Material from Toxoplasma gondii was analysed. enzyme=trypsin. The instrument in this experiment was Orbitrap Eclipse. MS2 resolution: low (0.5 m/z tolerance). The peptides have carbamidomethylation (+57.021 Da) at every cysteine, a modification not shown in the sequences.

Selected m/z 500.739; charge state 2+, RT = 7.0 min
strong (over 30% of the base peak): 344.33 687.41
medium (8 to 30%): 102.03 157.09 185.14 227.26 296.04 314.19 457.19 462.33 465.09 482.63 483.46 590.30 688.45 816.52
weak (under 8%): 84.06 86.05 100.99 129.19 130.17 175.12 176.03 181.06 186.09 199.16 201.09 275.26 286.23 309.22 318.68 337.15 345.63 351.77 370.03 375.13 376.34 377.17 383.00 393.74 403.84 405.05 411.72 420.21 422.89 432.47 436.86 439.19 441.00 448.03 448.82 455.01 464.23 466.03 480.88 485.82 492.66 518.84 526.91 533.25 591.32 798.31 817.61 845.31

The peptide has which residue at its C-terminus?
Arginine (R)

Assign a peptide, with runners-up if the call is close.
- SPEPGASAER - 99%

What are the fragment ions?
157.09 a2 or y1-H2O, 175.12 y1, 185.14 b2, 296.04 y6²⁺ or b3-H2O, 314.19 b3, 344.33 y7²⁺, 457.19 y9²⁺, 462.33 y4, 533.25 y5, 590.30 y6, 591.32 y6 13C, 687.41 y7, 688.45 y7 13C, 816.52 y8, 817.61 y8 13C

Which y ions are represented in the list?
y1, y4, y5, y6, y7, y8 and y9.